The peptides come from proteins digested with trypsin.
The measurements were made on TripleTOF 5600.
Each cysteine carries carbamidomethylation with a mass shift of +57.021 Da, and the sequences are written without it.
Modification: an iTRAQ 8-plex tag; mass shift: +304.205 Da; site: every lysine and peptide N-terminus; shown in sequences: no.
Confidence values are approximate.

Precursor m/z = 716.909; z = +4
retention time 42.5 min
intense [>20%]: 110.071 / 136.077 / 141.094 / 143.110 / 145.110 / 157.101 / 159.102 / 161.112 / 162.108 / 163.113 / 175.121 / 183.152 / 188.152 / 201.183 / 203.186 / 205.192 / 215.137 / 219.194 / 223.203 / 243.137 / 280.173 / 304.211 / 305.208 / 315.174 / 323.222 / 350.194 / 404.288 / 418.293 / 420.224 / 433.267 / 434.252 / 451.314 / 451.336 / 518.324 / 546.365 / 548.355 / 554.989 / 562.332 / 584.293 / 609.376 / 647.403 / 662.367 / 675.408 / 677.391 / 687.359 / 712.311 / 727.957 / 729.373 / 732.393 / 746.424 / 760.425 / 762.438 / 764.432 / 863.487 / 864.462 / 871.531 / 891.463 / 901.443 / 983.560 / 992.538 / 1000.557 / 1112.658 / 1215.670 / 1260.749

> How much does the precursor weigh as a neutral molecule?
The calculation (m/z − 1.00728) × 4 returns 2863.607 Da.

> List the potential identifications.
1) QLMSVEPIHADILLETYKR 99%

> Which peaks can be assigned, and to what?
H immonium = 110.071, Y immonium = 136.077, y1 = 175.121, y2^2 = 304.211, b1 = 433.267, b2 = 546.365, y11^3 = 554.989, b3 = 677.391, b4-H2O = 746.424, b4 = 764.432, b5 = 863.487, y4 = 871.531, y5-NH3 = 983.560, b6 = 992.538, y5 = 1000.557